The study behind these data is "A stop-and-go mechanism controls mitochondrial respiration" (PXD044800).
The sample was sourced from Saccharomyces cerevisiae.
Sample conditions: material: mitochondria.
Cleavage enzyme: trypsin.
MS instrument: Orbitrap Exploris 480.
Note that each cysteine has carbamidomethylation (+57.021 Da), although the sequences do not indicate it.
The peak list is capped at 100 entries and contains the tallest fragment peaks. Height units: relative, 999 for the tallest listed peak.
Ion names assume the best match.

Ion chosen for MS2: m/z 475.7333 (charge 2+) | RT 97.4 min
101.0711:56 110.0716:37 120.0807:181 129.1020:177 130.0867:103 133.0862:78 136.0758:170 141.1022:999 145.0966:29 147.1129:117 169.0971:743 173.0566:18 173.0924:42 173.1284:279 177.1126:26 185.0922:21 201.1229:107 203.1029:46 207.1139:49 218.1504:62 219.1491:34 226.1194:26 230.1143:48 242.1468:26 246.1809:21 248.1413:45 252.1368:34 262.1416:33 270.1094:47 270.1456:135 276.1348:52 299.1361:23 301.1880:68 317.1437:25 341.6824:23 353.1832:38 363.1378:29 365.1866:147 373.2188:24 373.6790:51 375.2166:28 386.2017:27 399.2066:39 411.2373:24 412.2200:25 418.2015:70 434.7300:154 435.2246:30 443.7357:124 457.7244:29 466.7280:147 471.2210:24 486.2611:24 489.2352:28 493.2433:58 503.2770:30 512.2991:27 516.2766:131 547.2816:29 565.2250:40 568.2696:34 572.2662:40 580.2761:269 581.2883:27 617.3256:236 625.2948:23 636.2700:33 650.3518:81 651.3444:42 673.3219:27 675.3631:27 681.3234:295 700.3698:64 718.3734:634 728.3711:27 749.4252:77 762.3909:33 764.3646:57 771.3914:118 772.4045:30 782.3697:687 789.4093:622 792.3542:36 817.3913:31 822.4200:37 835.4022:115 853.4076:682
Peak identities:
- y1, 147.1129
- y2, 218.1504
- y3, 365.1866
- y4, 493.2433
- y5, 580.2761
- y6, 681.3234
- y7, 782.3697
- y8, 853.4076
- b2, 169.0971
- b3, 270.1456
- y1-18, 129.1020
- y1-17, 130.0867
- y2-17, 201.1229
- y3-64, 301.1880
- y5-64, 516.2766
- y6-64, 617.3256
- y7-64, 718.3734
- y7-18, 764.3646
- y8-64, 789.4093
- y8-18, 835.4022
- y8-18(2+), 418.2015
- b3-18, 252.1368
- b4-18, 353.1832
- b6-18, 568.2696
- a2, 141.1022
- a3, 242.1468
- precursor-64(2+), 443.7357
- precursor-18(2+), 466.7280
- int(AT-28), 145.0966
- int(AT), 173.0924
- int(TT-18), 185.0922
- int(TT), 203.1029
- int(TSQ-18), 299.1361
- int(TSQ), 317.1437
- imm(Q), 101.0711
Interpretation: PATTSQM[Oxidation]AK - near certain, 99%
Mods: oxidation on M7; Precursor mass error: -1.9 ppm; Bonds covered: 8 of 8; Protein match: Cytochrome c1, heme protein, mitochondrial (CYT1, P07143); Neutral mass: 949.452 Da